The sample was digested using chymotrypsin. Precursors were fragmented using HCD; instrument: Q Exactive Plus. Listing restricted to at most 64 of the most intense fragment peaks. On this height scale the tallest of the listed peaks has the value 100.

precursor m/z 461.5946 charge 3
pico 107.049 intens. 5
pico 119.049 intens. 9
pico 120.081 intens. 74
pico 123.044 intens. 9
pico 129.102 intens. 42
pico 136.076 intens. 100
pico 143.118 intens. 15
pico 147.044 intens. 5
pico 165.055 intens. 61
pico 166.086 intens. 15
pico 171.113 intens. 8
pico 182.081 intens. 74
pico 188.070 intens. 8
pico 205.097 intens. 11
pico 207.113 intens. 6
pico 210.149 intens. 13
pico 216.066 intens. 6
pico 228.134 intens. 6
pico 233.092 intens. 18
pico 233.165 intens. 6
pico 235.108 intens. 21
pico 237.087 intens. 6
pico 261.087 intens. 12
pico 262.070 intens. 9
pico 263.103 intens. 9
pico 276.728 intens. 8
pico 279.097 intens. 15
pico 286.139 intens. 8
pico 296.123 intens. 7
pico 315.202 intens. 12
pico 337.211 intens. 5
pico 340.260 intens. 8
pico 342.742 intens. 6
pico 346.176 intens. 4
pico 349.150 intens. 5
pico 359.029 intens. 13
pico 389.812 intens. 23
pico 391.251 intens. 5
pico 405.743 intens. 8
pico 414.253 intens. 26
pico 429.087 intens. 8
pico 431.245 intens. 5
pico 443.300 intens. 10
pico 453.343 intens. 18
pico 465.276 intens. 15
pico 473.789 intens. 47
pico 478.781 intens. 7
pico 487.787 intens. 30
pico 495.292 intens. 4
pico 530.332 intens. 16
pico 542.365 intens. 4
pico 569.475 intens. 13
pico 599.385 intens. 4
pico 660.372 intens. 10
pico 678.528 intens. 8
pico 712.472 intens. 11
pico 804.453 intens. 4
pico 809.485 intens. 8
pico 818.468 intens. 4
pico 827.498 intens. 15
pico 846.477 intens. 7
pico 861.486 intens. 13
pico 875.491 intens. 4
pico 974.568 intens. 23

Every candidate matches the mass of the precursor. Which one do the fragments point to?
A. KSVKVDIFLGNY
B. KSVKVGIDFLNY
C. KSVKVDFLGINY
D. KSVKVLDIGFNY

B - KSVKVGIDFLNY. Tally of matched b and y ions: 5 for A, 11 for B, 8 for C and 5 for D.

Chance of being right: 0.99
Assigned peaks: 120.081 is F immonium, 136.076 is Y immonium, 143.118 is int GI-CO, 171.113 is int GI, 182.081 is y1+, 228.134 is int LN, 235.108 is int DF-CO, 263.103 is int DF, 279.097 is y2-NH3+, 286.139 is int GID, 296.123 is y2+, 315.202 is b3+, 405.743 is b8-NH3++, 414.253 is b8++, 443.300 is b4+, 478.781 is b9-H2O++, 487.787 is b9++, 542.365 is b5+, 599.385 is b6+, 712.472 is b7+, 809.485 is b8-H2O+, 827.498 is b8+, 974.568 is b9+